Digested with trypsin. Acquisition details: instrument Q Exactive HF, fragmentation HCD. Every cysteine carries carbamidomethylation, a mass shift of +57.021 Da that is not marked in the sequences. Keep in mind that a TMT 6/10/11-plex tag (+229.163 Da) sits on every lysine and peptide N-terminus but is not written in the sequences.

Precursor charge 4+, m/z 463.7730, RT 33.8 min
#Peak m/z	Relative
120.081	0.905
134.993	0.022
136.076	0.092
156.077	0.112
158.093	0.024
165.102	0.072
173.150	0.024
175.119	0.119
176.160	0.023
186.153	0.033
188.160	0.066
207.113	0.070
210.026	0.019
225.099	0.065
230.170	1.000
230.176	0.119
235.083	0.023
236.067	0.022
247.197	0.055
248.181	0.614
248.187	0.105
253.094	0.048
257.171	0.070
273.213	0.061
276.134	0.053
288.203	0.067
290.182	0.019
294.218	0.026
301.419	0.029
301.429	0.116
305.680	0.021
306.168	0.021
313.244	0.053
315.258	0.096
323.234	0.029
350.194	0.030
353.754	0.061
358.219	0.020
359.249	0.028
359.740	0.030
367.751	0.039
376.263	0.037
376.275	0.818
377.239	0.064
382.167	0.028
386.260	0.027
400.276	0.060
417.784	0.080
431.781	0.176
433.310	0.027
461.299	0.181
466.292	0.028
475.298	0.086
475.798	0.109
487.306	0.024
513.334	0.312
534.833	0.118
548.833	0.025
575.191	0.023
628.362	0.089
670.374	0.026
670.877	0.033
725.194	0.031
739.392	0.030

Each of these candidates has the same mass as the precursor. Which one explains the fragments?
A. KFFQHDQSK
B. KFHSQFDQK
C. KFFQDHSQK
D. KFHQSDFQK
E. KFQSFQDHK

E, that is, KFQSFQDHK.

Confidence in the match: near certain, 99%
Assignments: 120.081 is Imm-F | 230.170 is whole tag | 257.171 is y2(2+) | 294.218 is b1(2+) | 305.680 is y3-18(2+) | 306.168 is y3-17(2+) | 359.249 is y1-17 | 367.751 is b2(2+) | 376.275 is y1 | 431.781 is b3(2+) | 466.292 is b4-18(2+) | 475.298 is b4(2+) | 513.334 is y2 | 548.833 is b5(2+) | 628.362 is y3 | 670.374 is b7(2+) | 670.877 is b7(2+) 13C | 739.392 is y4-17